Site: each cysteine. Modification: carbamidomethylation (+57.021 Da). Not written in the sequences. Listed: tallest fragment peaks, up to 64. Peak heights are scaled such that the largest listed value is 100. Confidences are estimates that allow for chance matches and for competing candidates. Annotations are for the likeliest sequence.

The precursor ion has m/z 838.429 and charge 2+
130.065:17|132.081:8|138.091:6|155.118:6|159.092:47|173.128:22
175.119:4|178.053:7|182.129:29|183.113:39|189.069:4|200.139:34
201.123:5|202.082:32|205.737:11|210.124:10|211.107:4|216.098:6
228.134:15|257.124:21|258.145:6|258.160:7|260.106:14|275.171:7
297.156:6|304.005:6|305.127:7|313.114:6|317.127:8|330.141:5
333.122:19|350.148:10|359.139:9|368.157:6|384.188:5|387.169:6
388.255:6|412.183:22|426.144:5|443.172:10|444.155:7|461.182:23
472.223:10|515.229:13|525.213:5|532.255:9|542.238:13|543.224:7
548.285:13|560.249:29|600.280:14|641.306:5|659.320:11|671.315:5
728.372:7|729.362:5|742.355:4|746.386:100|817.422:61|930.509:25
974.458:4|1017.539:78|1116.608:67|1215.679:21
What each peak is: 275.171 is y2+ +QK | 388.255 is y3+ +L | 548.285 is y4+ +C | 746.386 is y6+ +PT | 817.422 is y7+ +A | 930.509 is y8+ +L | 1017.539 is y9+ +S | 1116.608 is y10+ +V | 1215.679 is y11+ +V | 202.082 is b3+ +SGG | 333.122 is b4+ +M | 461.182 is b5+ +Q | 560.249 is b6+ +V | 659.320 is b7+ +V | 258.145 is y2-NH3+ | 728.372 is y6-H2O+ | 729.362 is y6-NH3+ | 443.172 is b5-H2O+ | 444.155 is b5-NH3+ | 542.238 is b6-H2O+ | 543.224 is b6-NH3+ | 641.306 is b7-H2O+ | 305.127 is a4+ | 532.255 is a6+ | 173.128 is internal SL-CO | 183.113 is internal SL-H2O | 189.069 is internal GM | 200.139 is internal QV-CO | 201.123 is internal SL | 228.134 is internal QV | 260.106 is internal MQ | 317.127 is internal GMQ | 359.139 is internal PTC | 472.223 is internal PTCL | 600.280 is internal PTCLQ
Best candidate: SGGMQVVSLAPTCLQK, 99%
Share of listed intensity explained: 72%; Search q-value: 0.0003; Protein: Astacin-like metalloendopeptidase (ASTL, Q6HA08); Protein positions: 160-175; Organism: Homo sapiens; Stretches of unproven order: S1-G3, P11-T12, Q15-K16

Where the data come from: The sample analysed here came from Homo sapiens. Experimental condition: material: oocyte (single cell); time: metaphase II; treatment: in vitro maturation. The digestion used trypsin. The measurements used Q Exactive HF as the mass spectrometer and HCD for fragmentation.